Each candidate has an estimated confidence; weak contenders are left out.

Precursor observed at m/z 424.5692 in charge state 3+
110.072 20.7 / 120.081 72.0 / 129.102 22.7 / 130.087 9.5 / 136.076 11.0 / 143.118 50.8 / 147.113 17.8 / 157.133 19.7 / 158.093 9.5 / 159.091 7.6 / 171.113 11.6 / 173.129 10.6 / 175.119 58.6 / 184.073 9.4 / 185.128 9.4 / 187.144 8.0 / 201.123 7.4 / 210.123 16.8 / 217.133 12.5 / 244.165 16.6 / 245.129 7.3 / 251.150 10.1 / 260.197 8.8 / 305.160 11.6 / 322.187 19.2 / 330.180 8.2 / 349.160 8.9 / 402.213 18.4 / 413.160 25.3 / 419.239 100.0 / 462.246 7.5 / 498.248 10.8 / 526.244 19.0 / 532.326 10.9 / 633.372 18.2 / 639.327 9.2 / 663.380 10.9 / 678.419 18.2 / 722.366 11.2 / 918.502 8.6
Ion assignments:
Imm-H: 110.072
Imm-F: 120.081
y1-NH3: 158.093
y1: 175.119
y3(2+): 210.123
int PF-CO: 217.133
int PF: 245.129
int HL: 251.150
y2-NH3: 305.160
y2: 322.187
b3-CH4SO: 349.160
y3-NH3: 402.213
b3: 413.160
y3: 419.239
b4-CH4SO: 462.246
a4: 498.248
b4: 526.244
y4: 532.326
y5: 633.372
b5: 639.327
b6-H2O: 722.366
Best hit: M(ox)QHLLTLPFR
Estimated confidence: confident, 99%
Mods: oxidation on M1; Theoretical neutral mass: 1270.6856 Da; Precursor error: +0.1 ppm; Explained intensity: 64%; Bond coverage: 7 of 9; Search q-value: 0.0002; Protein match: Uncharacterized protein (NCU00051, Q7RWS1); Precursor neutral mass: 1270.686 Da; Order taken from the database: M1-H3

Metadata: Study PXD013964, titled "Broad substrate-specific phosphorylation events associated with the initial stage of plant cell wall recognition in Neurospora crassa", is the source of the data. Species sampled: Neurospora crassa. Experimental condition: strain: FGSC 2489; genotype: wild type; medium: Vogel's salts, pre-grown on 2% sucrose; treatment: glucomannodextrins; dose: 2 mM; time: 2 minute. Protease used: trypsin. Instrument of acquisition: Q Exactive.